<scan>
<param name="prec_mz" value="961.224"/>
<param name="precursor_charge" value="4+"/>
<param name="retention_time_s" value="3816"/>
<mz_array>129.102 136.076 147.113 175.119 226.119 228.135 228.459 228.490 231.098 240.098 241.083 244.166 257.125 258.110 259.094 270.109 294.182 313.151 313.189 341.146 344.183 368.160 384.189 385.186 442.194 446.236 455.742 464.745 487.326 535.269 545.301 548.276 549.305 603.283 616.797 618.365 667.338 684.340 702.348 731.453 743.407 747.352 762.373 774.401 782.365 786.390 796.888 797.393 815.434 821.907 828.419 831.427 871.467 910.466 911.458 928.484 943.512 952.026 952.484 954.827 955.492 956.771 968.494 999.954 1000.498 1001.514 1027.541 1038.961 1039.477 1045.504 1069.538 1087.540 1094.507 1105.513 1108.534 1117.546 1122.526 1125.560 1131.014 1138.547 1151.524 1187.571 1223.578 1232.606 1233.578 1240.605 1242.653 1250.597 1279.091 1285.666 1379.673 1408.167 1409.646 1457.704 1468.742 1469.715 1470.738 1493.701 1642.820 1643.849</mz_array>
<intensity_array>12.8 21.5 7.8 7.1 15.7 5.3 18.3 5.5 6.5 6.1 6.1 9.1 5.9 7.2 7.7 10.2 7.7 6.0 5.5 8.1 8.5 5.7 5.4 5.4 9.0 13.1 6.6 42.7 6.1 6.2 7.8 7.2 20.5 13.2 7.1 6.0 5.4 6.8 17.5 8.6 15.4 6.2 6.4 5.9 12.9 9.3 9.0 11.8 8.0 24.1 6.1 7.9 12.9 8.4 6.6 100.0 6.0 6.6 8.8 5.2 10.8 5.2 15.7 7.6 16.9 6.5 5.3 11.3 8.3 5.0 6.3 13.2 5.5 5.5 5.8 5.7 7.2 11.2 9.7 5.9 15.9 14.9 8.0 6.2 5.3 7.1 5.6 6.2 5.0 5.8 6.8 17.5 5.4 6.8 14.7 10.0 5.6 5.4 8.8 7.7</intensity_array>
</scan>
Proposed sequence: ALSRDTVQESYENVDSLESHIPSQEVPGTQVGQGGK, 90%
Mods: none
Molecular formula: C161H257N47O62
Calculated mass: 3840.8402 Da
Share of listed intensity explained: 51%
Bond coverage: 16 of 35
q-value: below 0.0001
Protein: Zinc finger protein 263 (ZNF263, O14978)
Order taken from the database: A1-V7, E12-N13, D15-H20, P22-E25, T29-Q30, G32-G35
Interpreted peaks: y1 = 147.11; y5 = 446.24; y6 = 545.30; y8 = 774.40; y9 = 831.43; y10 = 928.48; y10^2 = 464.75; y11 = 1027.54; y15 = 1468.74; y22^2 = 1125.56; b7 = 743.41; b8 = 871.47; b9 = 1000.50; b10 = 1087.54; b11 = 1250.60; b13 = 1493.70; b13^2 = 747.35; b14^2 = 796.89; b20^2 = 1131.01; b21^2 = 1187.57; b25^2 = 1408.17; b26^2 = 1457.70; b35^3 = 1232.61; y1-18 = 129.10; y10-18 = 910.47; y10-17 = 911.46; y10-18^2 = 455.74; y24-17^2 = 1223.58; b10-18 = 1069.54; b10-18^2 = 535.27; b11-17 = 1233.58; b11-18^2 = 616.80; b20-17^2 = 1122.53; a3 = 244.17; internal VQ = 228.14; internal QE-18 = 240.10; internal QE = 258.11; internal PSQ = 313.15; internal PGTQ = 384.19; internal PSQE = 442.19; immonium Y = 136.08; b14^2 M+1 = 797.39

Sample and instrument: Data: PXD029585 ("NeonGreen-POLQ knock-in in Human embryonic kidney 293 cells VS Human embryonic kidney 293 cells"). Derived from Homo sapiens. Sample conditions: strain: HEK-293T; material: nuclear extract; extract: mNeonGreen-Trap immunoprecipitation. Protein cleavage by trypsin. Tandem mass spectra were obtained on Orbitrap Exploris 480 by means of HCD fragmentation.